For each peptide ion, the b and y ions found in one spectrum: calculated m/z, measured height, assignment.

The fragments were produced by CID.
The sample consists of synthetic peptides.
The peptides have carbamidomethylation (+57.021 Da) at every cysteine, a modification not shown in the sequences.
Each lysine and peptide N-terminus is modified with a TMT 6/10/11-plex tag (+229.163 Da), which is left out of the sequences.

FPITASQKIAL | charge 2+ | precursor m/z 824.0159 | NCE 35
377.239	420	b1
474.291	30	b2
587.375	70	b3
635.900	50	y10^2+
666.408	460	b8^2+
673.481	50	y4
688.423	60	b4
722.950	450	b9^2+
758.469	400	b10^2+
759.460	300	b5
801.540	519	y5
846.492	30	b6
888.572	120	y6
959.609	100	y7
974.551	40	b7
1060.656	160	y8
1173.740	40	y9
1270.793	999	y10

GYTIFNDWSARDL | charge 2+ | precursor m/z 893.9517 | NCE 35
287.192	20	b1
403.230	10	y3
450.255	60	b2
474.267	10	y4
551.303	110	b3
561.299	30	y5
664.387	150	b4
747.378	979	y6
770.891	180	b11^2+
811.455	120	b5
828.404	539	b12^2+
862.405	50	y7
925.498	60	b6
976.448	60	y8
1040.525	999	b7
1123.517	160	y9
1226.604	60	b8
1236.601	70	y10
1313.636	30	b9
1337.648	90	y11
1384.673	20	b10
1500.712	30	y12

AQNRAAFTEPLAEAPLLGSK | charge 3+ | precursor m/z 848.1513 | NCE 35
301.207	10	b1
350.209	10	b4^2+
376.276	110	y1
421.246	10	b6^2+
422.279	110	y6^2+
457.797	30	y7^2+
463.308	120	y2
494.780	20	b7^2+
520.329	639	y3
522.319	10	y8^2+
543.309	10	b3
545.304	60	b8^2+
609.825	300	b9^2+
614.379	30	y10^2+
633.413	410	y4
658.351	130	b10^2+
662.906	20	y11^2+
699.410	20	b4
714.893	270	b11^2+
746.497	110	y5
750.412	649	b12^2+
770.447	10	b5
814.933	999	b13^2+
850.452	190	b14^2+
851.485	50	y14^2+
898.978	120	b15^2+
914.587	250	y7
955.520	430	b16^2+
988.553	40	b7
1012.062	480	b17^2+
1040.573	150	b18^2+
1043.630	150	y8
1057.594	10	y18^2+
1084.089	50	b19^2+
1089.600	30	b8
1114.667	80	y9
1121.623	20	y19^2+
1218.643	210	b9
1227.751	20	y10
1324.804	120	y11
1428.780	30	b11
1499.817	30	b12
1628.859	40	b13
1699.896	90	b14
1701.962	20	y14

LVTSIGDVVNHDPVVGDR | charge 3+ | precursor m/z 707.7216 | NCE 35
343.254	60	b1
347.167	50	y3
442.323	60	b2
446.236	60	y4
447.725	80	y8^2+
504.746	80	y9^2+
543.370	60	b3
545.304	50	y5
554.281	90	y10^2+
603.815	170	y11^2+
630.402	100	b4
642.357	979	y6
661.328	70	y12^2+
682.890	230	b11^2+
689.839	230	y13^2+
740.404	999	b12^2+
743.486	60	b5
746.381	20	y14^2+
757.384	220	y7
788.930	20	b13^2+
789.897	20	y15^2+
800.508	40	b6
838.464	40	b14^2+
840.421	30	y16^2+
887.999	100	b15^2+
889.955	50	y17^2+
894.443	150	y8
915.535	410	b7
916.509	280	b16^2+
974.023	270	b17^2+
1008.486	180	y9
1014.603	150	b8
1107.554	50	y10
1113.672	100	b9
1227.715	90	b10
1479.800	10	b12

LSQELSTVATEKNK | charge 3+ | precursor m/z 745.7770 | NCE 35
343.254	192	b1
376.276	269	y1
424.292	346	y3^2+
430.286	115	b2
488.813	192	y4^2+
490.319	230	y2
539.337	346	y5^2+
558.345	154	b3
574.856	346	y6^2+
624.390	115	y7^2+
674.914	154	y8^2+
687.387	768	b4
718.430	423	y9^2+
774.972	461	y10^2+
800.472	384	b5
839.493	307	y11^2+
847.577	192	y3
873.506	653	b12^2+
887.504	115	b6
903.522	230	y12^2+
930.528	384	b13^2+
947.038	999	y13^2+
976.619	192	y4
988.551	115	b7
1077.667	307	y5
1087.620	154	b8
1148.704	307	y6
1158.657	154	b9
1247.772	115	y7
1259.704	38	b10
1348.820	38	y8
1388.747	77	b11
1435.852	38	y9

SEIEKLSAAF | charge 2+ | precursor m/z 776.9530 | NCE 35
317.202	30	b1
446.245	120	b2
523.318	230	b5^2+
554.334	10	y8^2+
559.329	50	b3
579.860	330	b6^2+
623.376	529	b7^2+
658.895	759	b8^2+
688.371	130	b4
694.414	999	b9^2+
865.534	110	y6
994.577	70	y7
1045.629	20	b5
1107.661	90	y8
1158.714	30	b6
1236.704	40	y9

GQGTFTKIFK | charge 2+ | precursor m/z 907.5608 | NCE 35
287.192	100	b1
376.276	659	y1
415.250	250	b2
472.272	120	b3
523.344	999	y2
547.871	90	y5^2+
573.319	320	b4
589.850	519	b7^2+
621.405	130	y6^2+
636.428	549	y3
646.392	599	b8^2+
671.929	190	y7^2+
700.439	300	y8^2+
719.927	500	b9^2+
720.388	639	b5
764.469	330	y9^2+
821.435	709	b6
993.686	529	y4
1094.734	569	y5
1178.693	719	b7
1241.802	480	y6
1291.777	849	b8
1342.850	170	y7
1399.871	470	y8
1438.846	669	b9
1527.930	110	y9

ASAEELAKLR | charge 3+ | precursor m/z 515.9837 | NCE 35
175.119	100	y1
288.203	20	y2
301.207	50	b1
323.234	20	y3^2+
358.753	80	y4^2+
388.239	40	b2
415.295	999	y5^2+
459.276	110	b3
479.816	759	y6^2+
544.337	20	y7^2+
579.856	50	y8^2+
588.319	410	b4
623.372	250	y9^2+
629.874	490	b8^2+
645.461	20	y3
686.416	659	b9^2+
716.498	60	y4
717.362	559	b5
829.582	20	y5
830.446	50	b6
901.483	20	b7

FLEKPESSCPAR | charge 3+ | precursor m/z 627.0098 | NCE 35
343.209	73	y3
377.239	220	b1
488.815	867	b4^2+
490.323	132	b2
503.239	44	y4
537.342	44	b5^2+
590.271	103	y5
601.863	602	b6^2+
619.365	279	b3
630.832	73	y9^2+
645.379	162	b7^2+
677.304	426	y6
688.895	220	b8^2+
695.353	279	y10^2+
751.895	588	y11^2+
768.910	543	b9^2+
806.346	44	y7
817.437	73	b10^2+
852.955	999	b11^2+
903.399	543	y8
976.623	29	b4

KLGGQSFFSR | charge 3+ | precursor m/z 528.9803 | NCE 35
175.119	179	y1
262.151	26	y2
294.218	205	b1^2+
322.164	26	y5^2+
350.760	179	b2^2+
379.270	179	b3^2+
407.781	205	b4^2+
409.219	51	y3
414.704	26	y7^2+
443.214	51	y8^2+
471.810	333	b5^2+
499.756	102	y9^2+
515.326	845	b6^2+
556.288	77	y4
587.428	77	b1
588.861	999	b7^2+
643.320	128	y5
662.395	768	b8^2+
700.512	51	b2
705.911	948	b9^2+
771.378	51	y6
828.400	77	y7
885.421	179	y8
998.505	102	y9

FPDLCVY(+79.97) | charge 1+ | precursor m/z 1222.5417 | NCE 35
361.116	20	y2
377.239	110	b1
521.147	80	y3
589.318	999	b3
634.231	60	y4
702.402	470	b4
749.258	50	y5
846.310	619	y6
862.433	480	b5
961.501	440	b6

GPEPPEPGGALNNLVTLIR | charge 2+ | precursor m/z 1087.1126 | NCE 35
384.244	30	b2
401.287	10	y3
502.335	40	y4
513.287	799	b3
601.403	20	y5
610.340	50	b4
669.399	30	y13^2+
714.487	30	y6
782.446	10	y15^2+
828.530	40	y7
830.973	470	y16^2+
836.435	500	b6
942.573	50	y8
944.020	30	y18^2+
990.509	20	b8
1047.531	30	b9
1055.657	60	y9
1118.568	40	b10
1126.694	40	y10
1183.716	50	y11
1231.652	40	b11
1240.737	20	y12
1337.790	709	y13
1345.695	30	b12
1459.738	30	b13
1466.833	60	y14
1563.885	120	y15
1572.822	30	b14
1660.938	999	y16
1671.890	60	b15
1772.938	20	b16
1886.022	10	b17
1887.033	60	y18
1999.106	60	b18

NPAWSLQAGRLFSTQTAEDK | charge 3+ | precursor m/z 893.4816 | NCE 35
344.213	210	b1
376.276	410	y1
441.266	20	b2
491.303	90	y2
512.303	90	b3
554.788	10	y8^2+
620.345	80	y3
655.862	100	b10^2+
684.864	20	y10^2+
691.382	120	y4
698.382	130	b4
712.404	30	b11^2+
762.915	50	y11^2+
785.414	120	b5
791.425	40	y12^2+
792.430	140	y5
826.944	120	y13^2+
829.454	120	b13^2+
879.978	100	b14^2+
898.498	30	b6
920.489	30	y6
944.007	110	b15^2+
947.515	80	y15^2+
991.031	230	y16^2+
994.531	90	b16^2+
1021.536	90	y7
1026.557	80	b7
1030.050	80	b17^2+
1084.071	190	y17^2+
1094.571	170	b18^2+
1097.594	50	b8
1108.568	90	y8
1119.589	70	y18^2+
1152.084	869	b19^2+
1154.616	60	b9
1168.116	999	y19^2+
1255.637	70	y9
1368.721	40	y10

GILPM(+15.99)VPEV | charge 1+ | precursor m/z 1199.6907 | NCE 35
344.182	30	y3
400.276	130	b2
443.250	20	y4
513.360	559	b3
610.413	40	b4
687.338	230	y6
757.448	260	b5
800.422	80	y7
856.516	999	b6
953.569	10	b7
1082.612	170	b8